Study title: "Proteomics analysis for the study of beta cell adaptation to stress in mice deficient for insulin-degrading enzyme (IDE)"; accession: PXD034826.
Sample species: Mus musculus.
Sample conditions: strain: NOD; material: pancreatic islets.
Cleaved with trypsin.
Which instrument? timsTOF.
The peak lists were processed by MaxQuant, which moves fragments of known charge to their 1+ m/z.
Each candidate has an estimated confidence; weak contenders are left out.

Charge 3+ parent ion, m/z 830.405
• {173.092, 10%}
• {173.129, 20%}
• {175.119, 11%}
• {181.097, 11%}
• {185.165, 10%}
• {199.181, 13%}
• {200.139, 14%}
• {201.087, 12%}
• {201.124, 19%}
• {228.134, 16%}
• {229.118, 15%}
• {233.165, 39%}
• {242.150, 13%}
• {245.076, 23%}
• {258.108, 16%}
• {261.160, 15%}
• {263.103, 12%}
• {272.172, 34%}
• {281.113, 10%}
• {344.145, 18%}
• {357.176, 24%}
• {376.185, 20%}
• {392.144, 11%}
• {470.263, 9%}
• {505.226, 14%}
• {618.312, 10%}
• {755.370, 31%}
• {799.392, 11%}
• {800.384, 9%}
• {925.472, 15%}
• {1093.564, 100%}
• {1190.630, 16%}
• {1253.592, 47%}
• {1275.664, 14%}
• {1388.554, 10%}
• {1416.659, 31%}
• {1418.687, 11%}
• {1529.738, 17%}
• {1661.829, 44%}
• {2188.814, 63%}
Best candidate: LFDEVQEVIYC[+57.0215]PAAVHNDLEK
Chance of being right: 0.99
Next best: -
Modifications: carbamidomethylation on C11
Chemical formula: C111H169N27O36S
Monoisotopic mass: 2488.1944 Da
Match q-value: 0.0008
Taxon: Mus musculus
Neutral mass: 2488.193 Da
Peak assignments: internal VQ-CO at 200.139, internal EV-CO at 201.124, internal VQ at 228.134, internal EV at 229.118, a2+ at 233.165, internal AAV at 242.150, internal DE at 245.076, internal QE at 258.108, b2+ at 261.160, internal FD at 263.103, internal DEV at 344.145, internal EVQ at 357.176, b3+ at 376.185, internal FDE at 392.144, internal QEVI at 470.263, b4+ at 505.226, y5+ at 618.312, y6+ at 755.370, y8+ at 925.472, y10+ at 1093.564, y11+ at 1253.592, y12+ at 1416.659, y13+ at 1529.738